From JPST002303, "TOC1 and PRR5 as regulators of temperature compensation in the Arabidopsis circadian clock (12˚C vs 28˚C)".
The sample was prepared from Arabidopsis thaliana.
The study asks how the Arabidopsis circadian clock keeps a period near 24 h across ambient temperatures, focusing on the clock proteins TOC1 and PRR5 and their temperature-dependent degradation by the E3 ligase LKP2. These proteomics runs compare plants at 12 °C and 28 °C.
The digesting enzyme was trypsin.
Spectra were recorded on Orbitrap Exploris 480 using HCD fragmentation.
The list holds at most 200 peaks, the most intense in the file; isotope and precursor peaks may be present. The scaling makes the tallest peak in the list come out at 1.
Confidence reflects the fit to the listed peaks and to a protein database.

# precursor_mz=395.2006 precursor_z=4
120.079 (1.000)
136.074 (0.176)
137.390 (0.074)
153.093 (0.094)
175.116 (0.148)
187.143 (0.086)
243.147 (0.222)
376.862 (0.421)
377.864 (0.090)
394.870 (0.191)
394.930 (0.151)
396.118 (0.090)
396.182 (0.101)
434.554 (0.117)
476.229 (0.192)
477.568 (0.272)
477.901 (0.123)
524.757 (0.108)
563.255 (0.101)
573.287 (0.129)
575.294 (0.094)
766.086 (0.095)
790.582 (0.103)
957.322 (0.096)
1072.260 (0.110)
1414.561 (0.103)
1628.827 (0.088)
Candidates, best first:
1. FERPPSYSEGRPR (very strong)
Mods: none; Molecular formula: C69H104N22O21; Error: -0.9 ppm; Matched intensity: 52%; Bonds covered: 6 of 12; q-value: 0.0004; Observed mass: 1576.773 Da; Order not fixed by the main ion series: R3-P4, S6-E9, G10-P12
Peak labels: 175.116 y1 | 243.147 y4++ | 476.229 y8++ | 524.757 y9++ | 434.554 y11+++ | 477.568 y12+++ | 120.079 immonium F | 136.074 immonium Y | 477.901 y12+++ iso1